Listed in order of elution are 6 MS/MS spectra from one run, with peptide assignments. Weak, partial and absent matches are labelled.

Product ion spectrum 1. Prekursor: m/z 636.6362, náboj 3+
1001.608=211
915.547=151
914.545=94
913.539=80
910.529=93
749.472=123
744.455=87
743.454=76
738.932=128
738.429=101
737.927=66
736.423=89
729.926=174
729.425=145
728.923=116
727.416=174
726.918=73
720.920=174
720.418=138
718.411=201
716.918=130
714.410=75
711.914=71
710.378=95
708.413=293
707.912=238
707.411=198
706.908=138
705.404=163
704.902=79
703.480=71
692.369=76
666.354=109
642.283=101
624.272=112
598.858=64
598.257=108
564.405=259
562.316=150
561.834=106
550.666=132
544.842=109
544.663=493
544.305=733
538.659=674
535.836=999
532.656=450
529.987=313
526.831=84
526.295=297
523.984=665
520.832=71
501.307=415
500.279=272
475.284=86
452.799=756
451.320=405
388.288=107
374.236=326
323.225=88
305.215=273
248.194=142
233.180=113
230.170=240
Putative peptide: [+304.2071]-S[+79.9663]TS[+79.9663]PS[+79.9663]PSRLK[+304.2071] - 45%; else [+304.2071]-ST[+79.9663]S[+79.9663]PS[+79.9663]PSRLK[+304.2071] - 10%
Positional isomers that this scan does not fully resolve.
Ion assignments (best match):
535.836,y(7)-H3PO4(2+)
452.799,y(5)(2+)
451.320,y(1)
305.215,cleaved tag
564.405,y(2)
642.283,b(3)-H3PO4
475.284,b(2)-H3PO4
703.480,y(3)-NH3

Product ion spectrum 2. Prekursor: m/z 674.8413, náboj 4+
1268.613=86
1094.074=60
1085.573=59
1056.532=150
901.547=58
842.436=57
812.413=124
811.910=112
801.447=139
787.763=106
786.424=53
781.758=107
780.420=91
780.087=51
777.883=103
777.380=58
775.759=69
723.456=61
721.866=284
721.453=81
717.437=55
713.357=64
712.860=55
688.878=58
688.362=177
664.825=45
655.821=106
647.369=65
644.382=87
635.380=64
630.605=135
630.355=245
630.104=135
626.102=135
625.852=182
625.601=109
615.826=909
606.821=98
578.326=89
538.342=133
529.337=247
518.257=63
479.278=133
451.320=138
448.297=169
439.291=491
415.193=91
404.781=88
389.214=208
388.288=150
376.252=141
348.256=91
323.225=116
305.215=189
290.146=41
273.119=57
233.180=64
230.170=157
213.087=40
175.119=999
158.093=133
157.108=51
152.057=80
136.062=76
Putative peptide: [+304.2071]-AK[+304.2071]S[+79.9663]PT[+79.9663]PDGSERIGLEVDR picked at isotope +1 - 80%; else [+304.2071]-AK[+304.2071]S[+79.9663]PTPDGS[+79.9663]ERIGLEVDR picked at isotope +1 - 15%
Positional isomers that this scan does not fully resolve.
Ion assignments (best match):
175.119,y(1)
615.826,y(11)(2+)
439.291,b(3)-H3PO4(2+)
721.866,y(13)(2+)
389.214,y(3)
305.215,cleaved tag
688.362,y(6)
376.252,b(1)
801.447,y(7)
158.093,y(1)-NH3
479.278,y(8)(2+)
812.413,y(15)-H3PO4(2+) M+1
811.910,y(15)-H3PO4(2+)
606.821,y(11)-H2O(2+)
348.256,a(1)
578.326,b(5)-H3PO4(2+)
404.781,b(2)(2+)
713.357,y(13)-NH3(2+)
518.257,y(4)
273.119,y(2)-NH3
712.860,y(13)-H2O(2+)
157.108,y(1)-H2O
664.825,y(12)-NH3(2+)
290.146,y(2)
213.087,int PD

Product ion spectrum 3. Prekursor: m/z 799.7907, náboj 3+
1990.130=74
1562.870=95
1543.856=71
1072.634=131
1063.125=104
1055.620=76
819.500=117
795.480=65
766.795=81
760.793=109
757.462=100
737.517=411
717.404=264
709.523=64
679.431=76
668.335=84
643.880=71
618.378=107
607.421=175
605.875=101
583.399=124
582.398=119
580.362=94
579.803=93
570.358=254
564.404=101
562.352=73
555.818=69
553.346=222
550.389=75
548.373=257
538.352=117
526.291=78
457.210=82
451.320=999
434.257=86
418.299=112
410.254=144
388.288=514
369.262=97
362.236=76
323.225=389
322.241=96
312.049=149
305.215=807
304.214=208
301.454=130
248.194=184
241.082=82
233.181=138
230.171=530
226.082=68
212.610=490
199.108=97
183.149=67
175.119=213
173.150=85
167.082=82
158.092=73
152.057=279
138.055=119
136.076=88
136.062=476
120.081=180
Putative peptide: [+304.2071]-K[+304.2071]PTFQLSS[+79.9663]PDRK[+304.2071] picked at isotope +1 - 45%; else [+304.2071]-K[+304.2071]PTFQLS[+79.9663]SPDRK[+304.2071] picked at isotope +1 - 10%
Positional isomers that this scan does not fully resolve.
Ion assignments (best match):
451.320,y(1)
305.215,cleaved tag
737.517,b(1)
304.214,y(2)(2+)
120.081,F immonium
607.421,y(2)
410.254,y(4)(2+)
819.500,y(4)
605.875,b(5)(2+)
369.262,b(1)(2+)
766.795,precursor-H3PO4(3+)
709.523,a(1)

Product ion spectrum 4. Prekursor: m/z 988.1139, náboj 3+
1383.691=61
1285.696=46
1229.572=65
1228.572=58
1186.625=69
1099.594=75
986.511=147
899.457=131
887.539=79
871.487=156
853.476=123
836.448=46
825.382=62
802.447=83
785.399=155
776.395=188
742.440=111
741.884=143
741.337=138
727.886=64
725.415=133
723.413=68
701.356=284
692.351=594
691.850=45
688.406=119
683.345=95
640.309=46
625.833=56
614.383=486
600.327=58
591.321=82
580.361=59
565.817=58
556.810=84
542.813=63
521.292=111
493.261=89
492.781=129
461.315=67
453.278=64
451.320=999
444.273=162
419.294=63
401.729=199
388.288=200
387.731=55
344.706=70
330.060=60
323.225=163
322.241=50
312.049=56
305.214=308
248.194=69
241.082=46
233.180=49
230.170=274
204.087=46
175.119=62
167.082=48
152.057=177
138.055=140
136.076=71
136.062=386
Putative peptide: [+304.2071]-RTGS[+79.9663]NISGAS[+79.9663]S[+79.9663]DVSLDEQYK[+304.2071] - 55%; else [+304.2071]-RT[+79.9663]GSNISGAS[+79.9663]S[+79.9663]DVSLDEQYK[+304.2071] - 20%; else [+304.2071]-RTGS[+79.9663]NIS[+79.9663]GASS[+79.9663]DVSLDEQYK[+304.2071] - 5%; else [+304.2071]-RTGS[+79.9663]NIS[+79.9663]GAS[+79.9663]SDVSLDEQYK[+304.2071] - 5%
Positional isomers that this scan does not fully resolve.
Ion assignments (best match):
451.320,y(1)
692.351,y(9)-NH3(2+)
614.383,y(2)
305.214,cleaved tag
401.729,b(5)-H3PO4(2+)
871.487,y(4)
986.511,y(5)
725.415,y(3)-NH3
853.476,y(4)-H2O
688.406,b(4)-H3PO4
742.440,y(3)
802.447,b(5)-H3PO4
1099.594,y(6)
136.076,Y immonium
344.706,b(4)-H3PO4(2+)
1186.625,y(7)
461.315,b(1)
1383.691,y(9)-NH3
565.817,b(9)-H3PO4(2+)
1285.696,y(8)

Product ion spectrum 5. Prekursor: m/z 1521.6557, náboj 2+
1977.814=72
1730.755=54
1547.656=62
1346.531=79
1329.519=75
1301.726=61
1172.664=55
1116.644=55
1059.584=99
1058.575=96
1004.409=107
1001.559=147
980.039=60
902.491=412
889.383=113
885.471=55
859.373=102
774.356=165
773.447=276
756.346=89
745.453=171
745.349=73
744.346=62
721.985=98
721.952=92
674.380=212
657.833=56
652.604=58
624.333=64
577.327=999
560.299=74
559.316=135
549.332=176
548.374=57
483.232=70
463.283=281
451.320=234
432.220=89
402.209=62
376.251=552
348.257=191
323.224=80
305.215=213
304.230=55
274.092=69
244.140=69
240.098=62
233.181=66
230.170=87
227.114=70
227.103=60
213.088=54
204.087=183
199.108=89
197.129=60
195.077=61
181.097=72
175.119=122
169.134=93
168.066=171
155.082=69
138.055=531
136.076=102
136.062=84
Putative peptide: [+304.2071]-ASNPVEVGIQVT[+79.9663]PEDDDC[+58.0055]LSTSS[+79.9663]R picked at isotope +1 - 55%; else [+304.2071]-ASNPVEVGIQVTPEDDDC[+58.0055]LS[+79.9663]TSS[+79.9663]R picked at isotope +1 - 20%
Positional isomers that this scan does not fully resolve.
Ion assignments (best match):
577.327,b(3)
376.251,b(1)
902.491,b(6)
463.283,b(2)
773.447,b(5)
305.215,cleaved tag
674.380,b(4)
348.257,a(1)
549.332,a(3)
745.453,a(5)
1001.559,b(7)
559.316,b(3)-H2O
175.119,y(1)
1059.584,b(8) M+1
1058.575,b(8)
169.134,int PV-CO
432.220,y(4)-H3PO4
199.108,int PE-CO
560.299,b(3)-NH3
244.140,y(2)-H3PO4
227.103,int PE
197.129,int PV
885.471,b(6)-NH3

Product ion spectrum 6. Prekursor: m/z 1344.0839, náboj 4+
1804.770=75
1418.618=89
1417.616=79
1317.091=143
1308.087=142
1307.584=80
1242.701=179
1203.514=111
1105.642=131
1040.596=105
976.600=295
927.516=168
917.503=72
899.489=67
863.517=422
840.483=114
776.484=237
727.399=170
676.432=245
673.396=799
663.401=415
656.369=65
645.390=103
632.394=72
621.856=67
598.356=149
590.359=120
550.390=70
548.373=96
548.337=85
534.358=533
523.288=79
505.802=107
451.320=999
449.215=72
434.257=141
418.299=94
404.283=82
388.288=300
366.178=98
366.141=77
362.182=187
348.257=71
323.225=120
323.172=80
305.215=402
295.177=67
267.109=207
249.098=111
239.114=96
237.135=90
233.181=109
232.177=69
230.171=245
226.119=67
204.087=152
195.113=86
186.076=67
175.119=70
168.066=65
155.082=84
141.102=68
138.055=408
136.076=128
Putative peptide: [+304.2071]-ERTPES[+79.9663]EEENVEWETNRDDSDNGDINYDY[+79.9663]VHELSLEM[+15.9949]K[+304.2071] picked at isotope +2 - 15%; else [+304.2071]-ERTPES[+79.9663]EEENVEWETNRDDSDNGDINY[+79.9663]DYVHELSLEM[+15.9949]K[+304.2071] picked at isotope +2 - 15%; else [+304.2071]-ERTPES[+79.9663]EEENVEWETNRDDS[+79.9663]DNGDINYDYVHELSLEM[+15.9949]K[+304.2071] picked at isotope +2 - 10%; else [+304.2071]-ERT[+79.9663]PESEEENVEWETNRDDSDNGDINYDY[+79.9663]VHELSLEM[+15.9949]K[+304.2071] picked at isotope +2 - 5%
Positional isomers that this scan does not fully resolve.
Ion assignments (best match):
451.320,y(1)
673.396,b(3)-H2O
534.358,y(2)-CH4SO
863.517,y(5)-CH4SO
663.401,y(3)-CH4SO
305.215,cleaved tag
976.600,y(6)-CH4SO
776.484,y(4)-CH4SO
1242.701,y(8)-CH4SO
727.399,y(3)
927.516,y(5)
598.356,y(2)
434.257,b(1)
1105.642,y(7)-CH4SO
136.076,Y immonium
590.359,b(2)
840.483,y(4)
1203.514,b(27)(3+)
1040.596,y(6)
366.178,int VHE
1417.616,b(21)-H3PO4(2+)
917.503,b(5)
899.489,b(5)-H2O

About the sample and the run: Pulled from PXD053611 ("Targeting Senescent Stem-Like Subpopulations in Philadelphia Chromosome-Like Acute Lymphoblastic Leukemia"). Organism(s): Mus musculus. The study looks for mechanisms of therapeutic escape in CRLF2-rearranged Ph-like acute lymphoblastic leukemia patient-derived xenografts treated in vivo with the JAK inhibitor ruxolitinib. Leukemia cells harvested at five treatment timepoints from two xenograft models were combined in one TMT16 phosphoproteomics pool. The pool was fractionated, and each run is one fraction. The digest was prepared with trypsin. These are HCD spectra acquired on Q Exactive HF.